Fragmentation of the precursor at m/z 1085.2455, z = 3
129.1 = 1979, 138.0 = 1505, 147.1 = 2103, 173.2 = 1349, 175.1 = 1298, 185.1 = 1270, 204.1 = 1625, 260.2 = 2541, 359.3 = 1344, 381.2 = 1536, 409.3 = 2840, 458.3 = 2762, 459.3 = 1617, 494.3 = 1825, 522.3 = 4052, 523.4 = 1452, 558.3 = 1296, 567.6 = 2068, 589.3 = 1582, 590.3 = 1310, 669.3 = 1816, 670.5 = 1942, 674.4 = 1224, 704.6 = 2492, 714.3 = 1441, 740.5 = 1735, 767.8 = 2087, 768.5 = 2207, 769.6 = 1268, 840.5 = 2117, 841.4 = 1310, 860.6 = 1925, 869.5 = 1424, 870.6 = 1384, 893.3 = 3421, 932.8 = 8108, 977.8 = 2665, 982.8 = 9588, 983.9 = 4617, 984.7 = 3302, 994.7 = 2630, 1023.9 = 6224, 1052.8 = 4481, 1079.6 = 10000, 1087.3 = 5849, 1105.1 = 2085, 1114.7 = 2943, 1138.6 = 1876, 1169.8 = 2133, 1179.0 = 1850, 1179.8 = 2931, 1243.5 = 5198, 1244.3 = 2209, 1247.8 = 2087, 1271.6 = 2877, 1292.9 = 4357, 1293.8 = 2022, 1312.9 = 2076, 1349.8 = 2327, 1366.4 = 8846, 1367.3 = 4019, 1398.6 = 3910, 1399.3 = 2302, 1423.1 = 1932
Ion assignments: 147.1 (y1), 260.2 (y2), 359.3 (y3), 458.3 (y4), 1114.7 (y10), 893.3 (y17 2+), 1179.0 (y22 2+), 1243.5 (y23 2+), 1292.9 (y24 2+), 1366.4 (y25 2+), 1423.1 (y26 2+), 994.7 (y27 3+), 1023.9 (y28 3+), 185.1 (b2), 409.3 (b4), 522.3 (b5), 669.3 (b6), 768.5 (b7), 1138.6 (b10), 1247.8 (b23 2+), 1398.6 (b26 2+), 932.8 (b26 3+), 129.1 (y1-H2O), 869.5 (y8-H2O), 840.5 (y16-H2O 2+), 494.3 (a5), 740.5 (a7), 523.4 (b5 M+1), 769.6 (b7 M+1)
Match: LASHIFVKEISQDSLAARDGNIQEGDVVLK as its M+1 isotope
ID confidence: 0.70
Competing matches: LASHIFVKEISQDSLAARDGN(+0.98)IQEGDVVLK, probability 0.10; something unlisted, probability 0.20
Measured neutral mass: 3252.715 Da (M+1 peak)

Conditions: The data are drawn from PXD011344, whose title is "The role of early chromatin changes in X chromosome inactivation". Taxon: Mus musculus. Conditions of this sample: strain: TX1072 female embryonic stem cell line or derived clone; material: embryonic stem cell nuclear extract; extract: anti-FLAG immunoprecipitation, on-bead digest. The digest was prepared with trypsin. Which instrument and fragmentation? Orbitrap Fusion and HCD. Fragment tolerance: 0.5 m/z.